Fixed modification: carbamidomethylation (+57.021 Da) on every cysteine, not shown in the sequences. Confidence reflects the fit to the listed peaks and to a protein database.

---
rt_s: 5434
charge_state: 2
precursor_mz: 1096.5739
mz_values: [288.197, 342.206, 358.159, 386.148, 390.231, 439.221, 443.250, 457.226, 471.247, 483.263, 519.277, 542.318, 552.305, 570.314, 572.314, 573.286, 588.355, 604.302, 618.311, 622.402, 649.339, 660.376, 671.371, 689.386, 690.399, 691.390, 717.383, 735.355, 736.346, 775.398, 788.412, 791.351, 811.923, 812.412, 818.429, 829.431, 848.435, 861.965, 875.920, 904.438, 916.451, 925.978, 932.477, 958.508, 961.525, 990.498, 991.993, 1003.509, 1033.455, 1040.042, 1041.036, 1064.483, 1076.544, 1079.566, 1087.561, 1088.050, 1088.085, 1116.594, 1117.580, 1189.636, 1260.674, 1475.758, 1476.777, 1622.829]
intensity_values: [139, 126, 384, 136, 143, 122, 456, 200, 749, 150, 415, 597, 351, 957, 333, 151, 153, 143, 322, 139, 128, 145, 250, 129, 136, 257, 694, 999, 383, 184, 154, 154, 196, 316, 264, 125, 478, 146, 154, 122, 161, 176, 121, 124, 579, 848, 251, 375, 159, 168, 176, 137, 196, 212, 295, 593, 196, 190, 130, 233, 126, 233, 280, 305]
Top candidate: LVEEVFTNAIDLLSEEDKK 0.99
Elemental formula: C97H158N22O35
Calculated monoisotopic mass: 2191.1260 Da
Intensity explained: 64%
Cleavages seen: 15 of 18
Assigned peaks:
342.21 b3
358.16 int. VEE
390.23 y3
443.25 a4
471.25 b4
519.28 y4
542.32 a5
552.31 b5-H2O
570.31 b5
689.39 a6
717.38 b6
735.36 y6
811.92 y14^2
818.43 b7
848.44 y7
925.98 y16^2
932.48 b8
961.53 y8
990.50 y17^2
1003.51 b9
1040.04 y18^2
1076.54 y9
1087.56 p-H2O^2
1088.05 p-NH3^2
1116.59 b10
1189.64 y10
1260.67 y11
1475.76 y13
1622.83 y14

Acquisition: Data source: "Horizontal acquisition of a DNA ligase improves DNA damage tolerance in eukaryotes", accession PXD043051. The biological material was derived from Adineta vaga. Recorded for this sample: material: whole animal soluble protein extract. Digestion of the proteins employed trypsin. The measurements were made on timsTOF Pro.